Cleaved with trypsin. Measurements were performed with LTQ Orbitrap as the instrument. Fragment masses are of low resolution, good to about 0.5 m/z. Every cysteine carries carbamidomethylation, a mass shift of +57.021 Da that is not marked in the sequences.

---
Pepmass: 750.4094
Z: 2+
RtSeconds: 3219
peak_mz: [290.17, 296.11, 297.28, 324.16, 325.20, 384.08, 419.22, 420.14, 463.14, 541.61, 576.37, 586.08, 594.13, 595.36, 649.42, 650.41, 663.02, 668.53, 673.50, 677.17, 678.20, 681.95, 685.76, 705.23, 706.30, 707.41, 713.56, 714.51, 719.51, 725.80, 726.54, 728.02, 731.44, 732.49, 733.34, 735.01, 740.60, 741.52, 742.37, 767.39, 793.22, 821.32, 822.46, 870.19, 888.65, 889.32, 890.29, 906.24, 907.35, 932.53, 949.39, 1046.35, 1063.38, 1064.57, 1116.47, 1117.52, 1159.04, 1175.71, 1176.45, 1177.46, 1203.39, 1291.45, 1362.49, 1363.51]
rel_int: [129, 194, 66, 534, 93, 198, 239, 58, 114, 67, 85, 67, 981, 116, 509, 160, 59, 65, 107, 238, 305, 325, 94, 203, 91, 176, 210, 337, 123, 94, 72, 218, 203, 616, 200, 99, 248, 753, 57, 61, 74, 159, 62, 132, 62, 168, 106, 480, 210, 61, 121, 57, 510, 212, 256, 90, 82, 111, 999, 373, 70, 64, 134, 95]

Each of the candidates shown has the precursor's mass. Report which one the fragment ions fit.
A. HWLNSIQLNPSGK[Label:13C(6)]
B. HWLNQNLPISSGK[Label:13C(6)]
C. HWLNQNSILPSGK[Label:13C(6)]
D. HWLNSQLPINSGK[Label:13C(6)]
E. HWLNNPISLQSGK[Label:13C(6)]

B, HWLNQNLPISSGK[Label:13C(6)].

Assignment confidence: 99%
Assigned peaks:
mz,ion
296.11,a2
324.16,b2
384.08,y4
594.13,y6
681.95,y12++
741.52,precursor-H2O++
793.22,b6
821.32,y8
822.46,y8 isotope
889.32,b7-NH3
890.29,b7-NH3 isotope
906.24,b7
907.35,b7 isotope
949.39,y9
1046.35,y10-NH3
1063.38,y10
1064.57,y10 isotope
1116.47,b9
1117.52,b9 isotope
1176.45,y11
1177.46,y11 isotope
1203.39,b10
1362.49,y12
1363.51,y12 isotope